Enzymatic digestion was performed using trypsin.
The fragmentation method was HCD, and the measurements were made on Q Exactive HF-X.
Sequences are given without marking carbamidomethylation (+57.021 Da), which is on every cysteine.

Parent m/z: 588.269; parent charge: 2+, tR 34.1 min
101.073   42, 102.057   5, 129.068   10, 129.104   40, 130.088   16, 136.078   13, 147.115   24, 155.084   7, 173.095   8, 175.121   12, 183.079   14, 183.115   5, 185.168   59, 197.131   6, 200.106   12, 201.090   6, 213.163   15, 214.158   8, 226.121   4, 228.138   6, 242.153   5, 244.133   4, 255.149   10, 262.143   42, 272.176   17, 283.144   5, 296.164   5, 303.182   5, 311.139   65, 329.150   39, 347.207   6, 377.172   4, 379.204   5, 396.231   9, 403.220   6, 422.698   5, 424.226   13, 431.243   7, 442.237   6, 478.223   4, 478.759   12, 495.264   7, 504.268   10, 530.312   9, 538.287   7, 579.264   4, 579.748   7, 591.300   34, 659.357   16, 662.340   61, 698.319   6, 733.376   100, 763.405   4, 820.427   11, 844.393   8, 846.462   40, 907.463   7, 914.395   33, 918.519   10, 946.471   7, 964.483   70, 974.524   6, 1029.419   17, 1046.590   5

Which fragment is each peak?
147.115 y1 +K | 262.143 y2 +D | 377.172 y3 +D | 478.223 y4 +T | 538.287 b4 | 698.319 b5 +C | 914.395 b7 +TD | 1029.419 b8 +D | 129.104 y1-H2O | 130.088 y1-NH3 | 244.133 y2-H2O | 579.264 prec-H2O 2+

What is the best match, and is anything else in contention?
RFSFCTDDK
Reliability: 99%
Probable co-eluting peptide: EAQIAASTMPR, charge 2, m/z 587.81; its peaks: 175.121 y1 | 201.090 b2 | 272.176 y2 | 329.150 b3 | 403.220 y3 | 442.237 b4 | 504.268 y4 | 591.300 y5 | 662.340 y6 | 733.376 y7 | 846.462 y8 | 974.524 y9